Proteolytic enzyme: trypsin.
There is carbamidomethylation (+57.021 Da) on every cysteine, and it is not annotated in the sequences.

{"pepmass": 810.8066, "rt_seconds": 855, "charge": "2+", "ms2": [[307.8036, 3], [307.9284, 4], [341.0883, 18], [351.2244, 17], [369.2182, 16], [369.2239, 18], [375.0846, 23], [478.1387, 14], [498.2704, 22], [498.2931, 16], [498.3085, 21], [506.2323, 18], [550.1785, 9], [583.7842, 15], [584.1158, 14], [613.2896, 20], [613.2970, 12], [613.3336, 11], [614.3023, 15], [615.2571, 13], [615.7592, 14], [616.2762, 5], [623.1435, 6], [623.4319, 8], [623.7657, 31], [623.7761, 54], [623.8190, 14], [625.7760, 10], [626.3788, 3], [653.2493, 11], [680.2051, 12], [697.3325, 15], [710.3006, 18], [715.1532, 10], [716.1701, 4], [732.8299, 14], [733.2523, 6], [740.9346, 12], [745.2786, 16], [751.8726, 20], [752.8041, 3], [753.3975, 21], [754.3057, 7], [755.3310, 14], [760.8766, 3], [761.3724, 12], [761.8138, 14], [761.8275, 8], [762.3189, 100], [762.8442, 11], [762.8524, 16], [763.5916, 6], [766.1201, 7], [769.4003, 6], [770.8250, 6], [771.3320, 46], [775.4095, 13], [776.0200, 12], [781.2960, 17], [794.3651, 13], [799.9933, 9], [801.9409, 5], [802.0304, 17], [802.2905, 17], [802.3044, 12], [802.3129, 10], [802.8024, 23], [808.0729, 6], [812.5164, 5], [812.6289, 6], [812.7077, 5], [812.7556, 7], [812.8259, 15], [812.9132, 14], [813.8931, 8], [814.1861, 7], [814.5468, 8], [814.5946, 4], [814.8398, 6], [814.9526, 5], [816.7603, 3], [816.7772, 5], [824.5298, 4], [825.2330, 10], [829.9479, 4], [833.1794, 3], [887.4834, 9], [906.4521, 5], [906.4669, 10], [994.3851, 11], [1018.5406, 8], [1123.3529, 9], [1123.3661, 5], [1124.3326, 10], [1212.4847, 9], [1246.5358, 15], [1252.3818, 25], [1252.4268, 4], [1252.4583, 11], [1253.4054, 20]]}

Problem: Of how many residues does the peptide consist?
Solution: 11 amino acid residues.

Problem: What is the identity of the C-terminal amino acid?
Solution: Arginine (R).

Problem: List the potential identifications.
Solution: MY[Phospho]PY[Phospho]HRDEPPR
Posterior probability: 99%

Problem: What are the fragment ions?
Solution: y3+ at 369.2239; b2+ at 375.0846; y4+ at 498.2704; y5+ at 613.2970; y9-NH3++ at 615.2571; y9-NH3++ 13C at 615.7592; y9++ at 623.7761; b4+ at 715.1532; y10++ at 745.2786; prec-H3PO4++ at 761.8138; y6+ at 769.4003; prec-NH3++ at 802.2905; y7+ at 906.4521; b7+ at 1123.3529; y9+ at 1246.5358; b8+ at 1252.3818